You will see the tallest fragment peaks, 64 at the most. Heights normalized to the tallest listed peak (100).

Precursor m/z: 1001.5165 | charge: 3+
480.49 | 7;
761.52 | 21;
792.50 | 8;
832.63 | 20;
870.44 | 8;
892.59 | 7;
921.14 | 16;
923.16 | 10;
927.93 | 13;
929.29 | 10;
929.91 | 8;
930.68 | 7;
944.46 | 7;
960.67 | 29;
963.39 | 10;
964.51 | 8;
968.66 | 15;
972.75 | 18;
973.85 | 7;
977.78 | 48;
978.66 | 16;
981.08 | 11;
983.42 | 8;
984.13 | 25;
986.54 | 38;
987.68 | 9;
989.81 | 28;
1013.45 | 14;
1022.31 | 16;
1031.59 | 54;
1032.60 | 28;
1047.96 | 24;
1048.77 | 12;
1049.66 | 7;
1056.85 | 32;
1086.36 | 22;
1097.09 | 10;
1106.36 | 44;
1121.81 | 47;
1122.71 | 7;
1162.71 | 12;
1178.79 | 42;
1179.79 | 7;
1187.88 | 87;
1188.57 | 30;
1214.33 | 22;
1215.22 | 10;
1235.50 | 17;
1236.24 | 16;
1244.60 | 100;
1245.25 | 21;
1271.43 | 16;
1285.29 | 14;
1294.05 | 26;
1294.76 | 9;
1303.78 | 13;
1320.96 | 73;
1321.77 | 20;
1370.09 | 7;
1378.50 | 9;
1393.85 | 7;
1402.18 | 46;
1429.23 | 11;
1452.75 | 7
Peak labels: 761.52 y7; 792.50 b7; 832.63 y8; 921.14 y17++ or b17-H2O++; 929.91 b17++; 960.67 y9; 968.66 y18-H2O++ or y27+++; 977.78 y18++; 986.54 b18++; 1022.31 b19++; 1031.59 y10; 1032.60 y10 13C; 1056.85 y20++; 1086.36 b20++; 1106.36 y21++; 1121.81 b21++; 1162.71 b11; 1178.79 b22++; 1187.88 y22++; 1214.33 b23++; 1244.60 y23++; 1271.43 b24++; 1294.05 y24++; 1320.96 b25++; 1378.50 b26++; 1402.18 y26++
Candidate sequences:
1. VTSEVIYVSAIDEITHTIAQANANVDTK - 99%
Modifications: none | Chemical formula: C130H212N34O47 | Precursor error: +1.1 ppm | Explained intensity: 65% | Cleavages seen: 18 of 27 | Order not fixed by the main ion series: V1-T2, S3-E4, S9-A10, D12-T17, T27-K28

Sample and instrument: Species listed for the study: Bathymodiolus thermophilus and Bathymodiolus azoricus. Recorded for this sample: material: gill tissue. Proteolysis was carried out with trypsin. Low-resolution MS/MS; allow 0.5 m/z on fragment masses.